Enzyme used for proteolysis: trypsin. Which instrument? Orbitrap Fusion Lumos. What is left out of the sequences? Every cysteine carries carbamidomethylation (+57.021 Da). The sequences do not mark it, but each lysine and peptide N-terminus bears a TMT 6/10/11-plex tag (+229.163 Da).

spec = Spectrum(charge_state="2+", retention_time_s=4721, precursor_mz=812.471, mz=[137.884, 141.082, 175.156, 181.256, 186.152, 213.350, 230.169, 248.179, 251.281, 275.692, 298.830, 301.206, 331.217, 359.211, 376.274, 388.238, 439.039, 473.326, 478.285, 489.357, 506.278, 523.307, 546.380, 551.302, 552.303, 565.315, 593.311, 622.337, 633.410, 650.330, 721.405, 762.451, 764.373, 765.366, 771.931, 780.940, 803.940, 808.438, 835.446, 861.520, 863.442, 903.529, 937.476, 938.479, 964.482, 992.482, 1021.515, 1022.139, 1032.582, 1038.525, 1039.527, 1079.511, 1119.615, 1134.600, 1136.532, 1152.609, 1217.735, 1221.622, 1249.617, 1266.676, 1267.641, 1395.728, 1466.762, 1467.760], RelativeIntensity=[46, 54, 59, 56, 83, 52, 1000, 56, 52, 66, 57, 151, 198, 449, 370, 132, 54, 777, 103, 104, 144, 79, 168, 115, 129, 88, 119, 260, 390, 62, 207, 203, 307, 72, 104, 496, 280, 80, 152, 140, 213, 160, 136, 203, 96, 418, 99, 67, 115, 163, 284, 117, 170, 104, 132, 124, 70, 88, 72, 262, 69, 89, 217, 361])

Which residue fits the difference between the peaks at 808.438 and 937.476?
It works out to 129.038, which fits glutamate (E) (residue mass 129.043).

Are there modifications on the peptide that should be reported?
Nope.

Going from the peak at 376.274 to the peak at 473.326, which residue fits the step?
For a gap of 97.052, the match is proline (P), with residue mass 97.053.

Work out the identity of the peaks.
376.274,y1 +K
473.326,y2 +P
903.529,y6
301.206,b1 +A
388.238,b2 +S
551.302,b3 +Y
622.337,b4 +A
721.405,b5 +V
808.438,b6 +S
937.476,b7 +E
1038.525,b8 +T
523.307,a3
230.169,intact tag

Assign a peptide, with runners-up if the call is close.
{"ASYAVSETIPK": "99%"}
Probably mixed in: EFSGNVESGLK (2+), giving y2 489.357, b2 506.278, y3 546.380, b3 593.311, y4 633.410, b4 650.330, y5 762.451, b5 764.373, y6 861.520, b6 863.442, b7 992.482, y8 1032.582, b8 1079.511, y9 1119.615, b9 1136.532, b10 1249.617, y10 1266.676